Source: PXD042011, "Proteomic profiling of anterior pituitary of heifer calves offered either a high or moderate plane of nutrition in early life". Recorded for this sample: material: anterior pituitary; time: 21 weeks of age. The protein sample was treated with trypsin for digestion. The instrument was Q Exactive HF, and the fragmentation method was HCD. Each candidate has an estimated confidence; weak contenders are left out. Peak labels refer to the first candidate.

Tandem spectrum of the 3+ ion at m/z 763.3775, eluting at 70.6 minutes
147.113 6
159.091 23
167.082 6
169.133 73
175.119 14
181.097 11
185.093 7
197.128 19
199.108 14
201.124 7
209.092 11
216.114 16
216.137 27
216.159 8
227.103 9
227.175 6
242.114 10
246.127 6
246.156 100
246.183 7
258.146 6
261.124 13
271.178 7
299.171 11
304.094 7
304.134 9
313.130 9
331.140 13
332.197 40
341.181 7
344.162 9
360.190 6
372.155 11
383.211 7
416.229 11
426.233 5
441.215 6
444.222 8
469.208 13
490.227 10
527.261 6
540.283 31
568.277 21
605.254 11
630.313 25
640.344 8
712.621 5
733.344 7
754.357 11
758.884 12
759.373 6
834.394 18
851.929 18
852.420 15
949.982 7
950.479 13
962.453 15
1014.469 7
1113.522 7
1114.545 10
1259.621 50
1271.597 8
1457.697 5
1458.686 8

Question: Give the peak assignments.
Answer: Imm-W (159.091), int PS-H2O (167.082), int PV-CO (169.133), y1 (175.119), y3^2 (181.097), int PS (185.093), int PV (197.128), a2 (199.108), int SL (201.124), b2-H2O (209.092), b2 (227.103), y2 (246.156), int SGL (258.146), int PY (261.124), int WSG-H2O (313.130), int WSG (331.140), y3-NH3 (344.162), int YPV (360.190), b3-H2O (372.155), int PVW (383.211), int PSLQ (426.233), int WSGL (444.222), b4-H2O (469.208), y4 (490.227), int PVWSG (527.261), b5-H2O (568.277), y5 (605.254), y11^2 (630.313), int PVWSGL (640.344), y6 (733.344), b6-H2O (754.357), y14^2 (758.884), y7 (834.394), y15^2 (851.929), y17^2 (949.982), y17^2 iso1 (950.479), y8 (962.453), y11 (1259.621)

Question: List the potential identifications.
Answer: EPYPVWSGLPSLQTKDEDAR (high, 99%)